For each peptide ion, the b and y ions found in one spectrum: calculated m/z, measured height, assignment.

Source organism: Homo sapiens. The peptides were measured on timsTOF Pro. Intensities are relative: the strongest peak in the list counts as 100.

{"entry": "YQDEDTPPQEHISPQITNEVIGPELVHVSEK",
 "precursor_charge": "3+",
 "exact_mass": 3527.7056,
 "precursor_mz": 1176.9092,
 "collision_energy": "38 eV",
 "mz_array": [292.129, 407.156, 599.315, 651.226, 670.773, 940.510, 995.036, 1037.563, 1094.584, 1111.995, 1161.530, 1203.480, 1389.227, 1549.822],
 "intensity_array": [51, 100, 37, 17, 88, 15, 51, 18, 55, 46, 66, 15, 37, 15],
 "assignment": ["b2", "b3", "y5", "b5", "b11 2+", "y8", "y18 2+", "y9", "y10", "b19 2+", "b20 2+", "b10", "y25 2+", "y14"]}

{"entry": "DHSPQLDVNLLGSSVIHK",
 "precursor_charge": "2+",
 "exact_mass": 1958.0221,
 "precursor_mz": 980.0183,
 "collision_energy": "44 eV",
 "mz_array": [253.093, 284.172, 340.125, 397.256, 496.324, 565.237, 583.356, 670.388, 678.321, 727.410, 793.348, 840.494, 892.416, 1067.621, 1119.543, 1166.689, 1232.627, 1619.911],
 "intensity_array": [45, 45, 100, 52, 34, 42, 8, 47, 41, 45, 8, 44, 31, 20, 34, 21, 38, 9],
 "assignment": ["b2", "y2", "b3", "y3", "y4", "b5", "y5", "y6", "b6", "y7", "b7", "y8", "b8", "y10", "b10", "y11", "b11", "y15"]}

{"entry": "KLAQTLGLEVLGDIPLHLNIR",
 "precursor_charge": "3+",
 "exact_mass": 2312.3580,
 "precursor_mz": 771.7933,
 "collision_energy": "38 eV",
 "mz_array": [242.186, 313.223, 326.698, 402.246, 413.263, 431.767, 441.282, 477.785, 488.309, 515.330, 527.319, 542.330, 545.822, 583.861, 612.372, 630.875, 652.389, 655.414, 669.885, 680.409, 712.435, 765.473, 801.472, 825.519, 829.983, 831.495, 862.526, 886.525, 900.025, 937.049, 954.562, 956.567, 975.610, 1001.078, 1036.597, 1053.630, 1090.637, 1093.139, 1147.658, 1260.742, 1338.763, 1359.811, 1451.847],
 "intensity_array": [23, 36, 44, 31, 30, 100, 53, 26, 36, 37, 35, 21, 34, 28, 24, 25, 40, 57, 28, 22, 6, 28, 29, 23, 12, 32, 89, 22, 5, 11, 64, 6, 20, 25, 12, 34, 25, 22, 25, 20, 19, 11, 12],
 "assignment": ["b2", "b3", "y5 2+", "y3", "b8 2+", "y7 2+", "b4", "b9 2+", "y8 2+", "y4", "b10 2+", "b5", "y9 2+", "b11 2+", "b12 2+", "y11 2+", "y5", "b6", "b13 2+", "y12 2+", "b7", "y6", "y14 2+", "b8", "y15 2+", "b16 2+", "y7", "y16 2+", "b17 2+", "y17 2+", "b9", "b18 2+", "y8", "y18 2+", "y19 2+", "b10", "y9", "y20 2+", "y10", "y11", "b13", "y12", "b14"]}

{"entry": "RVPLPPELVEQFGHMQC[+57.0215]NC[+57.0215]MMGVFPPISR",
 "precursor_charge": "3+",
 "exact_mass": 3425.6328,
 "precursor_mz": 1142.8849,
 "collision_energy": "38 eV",
 "mz_array": [466.314, 569.341, 716.409, 789.462, 800.436, 872.499, 1130.657, 1294.610, 1356.123, 1429.657, 1583.252],
 "intensity_array": [62, 65, 53, 47, 100, 36, 65, 58, 33, 42, 67],
 "assignment": ["b4", "y5", "y6", "b7", "b14 2+", "y8", "b10", "y11", "b23 2+", "b24 2+", "b27 2+"]}

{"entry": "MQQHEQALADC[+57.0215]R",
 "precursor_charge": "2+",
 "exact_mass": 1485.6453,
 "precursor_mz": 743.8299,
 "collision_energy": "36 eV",
 "mz_array": [260.106, 335.150, 388.165, 450.177, 521.214, 525.224, 634.298, 654.266, 705.335, 782.325, 833.393, 853.362, 962.436, 966.446, 1037.483, 1099.495, 1152.510, 1227.553],
 "intensity_array": [39, 100, 11, 27, 51, 27, 44, 38, 46, 16, 15, 25, 34, 12, 5, 14, 15, 11],
 "assignment": ["b2", "y2", "b3", "y3", "y4", "b4", "y5", "b5", "y6", "b6", "y7", "b7", "y8", "b8", "b9", "y9", "b10", "y10"]}

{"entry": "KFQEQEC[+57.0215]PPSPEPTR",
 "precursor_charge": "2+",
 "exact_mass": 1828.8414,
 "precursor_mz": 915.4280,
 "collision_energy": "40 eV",
 "mz_array": [373.219, 533.272, 599.315, 661.330, 783.400, 880.452, 950.404, 1040.483, 1169.526],
 "intensity_array": [72, 58, 100, 31, 36, 42, 13, 25, 48],
 "assignment": ["y3", "b4", "y5", "b5", "y7", "y8", "b7", "y9", "y10"]}

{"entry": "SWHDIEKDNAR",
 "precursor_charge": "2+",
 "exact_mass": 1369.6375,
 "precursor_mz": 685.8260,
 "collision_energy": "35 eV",
 "mz_array": [360.199, 411.178, 475.226, 526.204, 603.321, 639.289, 732.363, 768.331, 845.448, 960.474, 1011.453, 1097.533],
 "intensity_array": [70, 100, 39, 25, 24, 56, 40, 23, 40, 37, 20, 19],
 "assignment": ["y3", "b3", "y4", "b4", "y5", "b5", "y6", "b6", "y7", "y8", "b8", "y9"]}

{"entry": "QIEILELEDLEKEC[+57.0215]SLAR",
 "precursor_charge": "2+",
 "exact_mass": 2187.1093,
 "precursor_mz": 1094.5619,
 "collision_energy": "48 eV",
 "mz_array": [242.150, 371.193, 446.272, 484.277, 597.361, 606.303, 726.403, 735.345, 839.487, 863.440, 968.530, 992.483, 1083.557, 1105.567, 1220.594, 1349.637, 1462.721],
 "intensity_array": [78, 83, 84, 48, 95, 100, 33, 69, 23, 11, 38, 28, 40, 48, 10, 44, 35],
 "assignment": ["b2", "b3", "y4", "b4", "b5", "y5", "b6", "y6", "b7", "y7", "b8", "y8", "b9", "y9", "y10", "y11", "y12"]}

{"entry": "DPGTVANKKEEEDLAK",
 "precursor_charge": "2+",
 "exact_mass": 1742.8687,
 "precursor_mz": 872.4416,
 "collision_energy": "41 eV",
 "mz_array": [218.150, 270.108, 331.234, 371.156, 446.261, 470.225, 541.262, 575.304, 655.305, 704.346, 783.400, 833.389, 911.495, 961.484, 1040.537, 1089.579, 1274.659, 1413.649],
 "intensity_array": [53, 57, 68, 51, 22, 60, 100, 32, 47, 51, 41, 46, 51, 54, 42, 22, 23, 12],
 "assignment": ["y2", "b3", "y3", "b4", "y4", "b5", "b6", "y5", "b7", "y6", "b8", "y7", "b9", "y8", "b10", "y9", "y11", "b13"]}

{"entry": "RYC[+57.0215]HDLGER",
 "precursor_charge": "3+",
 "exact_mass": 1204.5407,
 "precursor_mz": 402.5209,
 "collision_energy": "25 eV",
 "mz_array": [304.162, 320.172, 361.183, 366.648, 474.267, 480.202, 525.227, 589.294, 617.261, 732.288],
 "intensity_array": [88, 79, 52, 95, 80, 39, 92, 100, 64, 17],
 "assignment": ["y2", "b2", "y3", "b5 2+", "y4", "b3", "y8 2+", "y5", "b4", "b5"]}

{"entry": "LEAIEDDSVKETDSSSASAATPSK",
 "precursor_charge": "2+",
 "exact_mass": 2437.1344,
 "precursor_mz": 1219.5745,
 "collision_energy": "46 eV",
 "mz_array": [314.171, 331.198, 427.255, 432.245, 503.282, 556.298, 574.320, 661.352, 786.352, 819.421, 993.485, 1108.512, 1338.602, 1445.664, 1466.697],
 "intensity_array": [63, 86, 29, 97, 41, 32, 100, 69, 78, 15, 74, 33, 85, 18, 56],
 "assignment": ["b3", "y3", "b4", "y4", "y5", "b5", "y6", "y7", "b7", "y9", "y11", "y12", "y14", "b13", "y15"]}